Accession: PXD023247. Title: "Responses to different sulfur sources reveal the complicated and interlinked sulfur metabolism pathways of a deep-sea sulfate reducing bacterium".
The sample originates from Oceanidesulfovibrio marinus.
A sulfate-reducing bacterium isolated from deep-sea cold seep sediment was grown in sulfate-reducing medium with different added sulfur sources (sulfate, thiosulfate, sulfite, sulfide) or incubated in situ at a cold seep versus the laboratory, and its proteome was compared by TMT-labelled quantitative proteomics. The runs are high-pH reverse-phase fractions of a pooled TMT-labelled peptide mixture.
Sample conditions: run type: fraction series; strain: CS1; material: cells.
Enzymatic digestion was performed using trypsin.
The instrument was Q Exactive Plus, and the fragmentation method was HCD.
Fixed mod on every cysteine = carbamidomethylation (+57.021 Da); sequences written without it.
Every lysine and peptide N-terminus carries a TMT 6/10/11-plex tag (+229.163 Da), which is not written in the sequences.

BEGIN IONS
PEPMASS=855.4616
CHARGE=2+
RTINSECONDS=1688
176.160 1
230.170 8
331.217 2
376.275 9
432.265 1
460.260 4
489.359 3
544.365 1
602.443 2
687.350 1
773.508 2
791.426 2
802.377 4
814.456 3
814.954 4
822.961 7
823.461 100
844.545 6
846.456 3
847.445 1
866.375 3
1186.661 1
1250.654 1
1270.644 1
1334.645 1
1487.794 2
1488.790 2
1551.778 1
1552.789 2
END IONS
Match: TEGSM[+15.9949]DAGNLLK (firm)
Mods: oxidation on M5
Elemental formula: C66[13C]8H126N16[15N]2O25S
Calculated monoisotopic mass: 1708.9071 Da
Precursor mass error: +0.9 ppm
Backbone bonds with an ion: 7 of 11
Organism: Oceanidesulfovibrio marinus
Order taken from the database: G3-D6, G8-N9
Peak identities:
precursor-CH4SO 2+: 823.461
y1: 376.275
cleaved tag: 230.170
y6: 844.545
b2: 460.260
b6-CH4SO: 802.377
precursor-H2O 2+: 846.456
b6: 866.375
y2: 489.359
b1: 331.217
y3: 602.443
y5: 773.508
y10-CH4SO: 1186.661
b11-CH4SO: 1270.644
b5-CH4SO: 687.350
b11: 1334.645
y10: 1250.654
a2: 432.265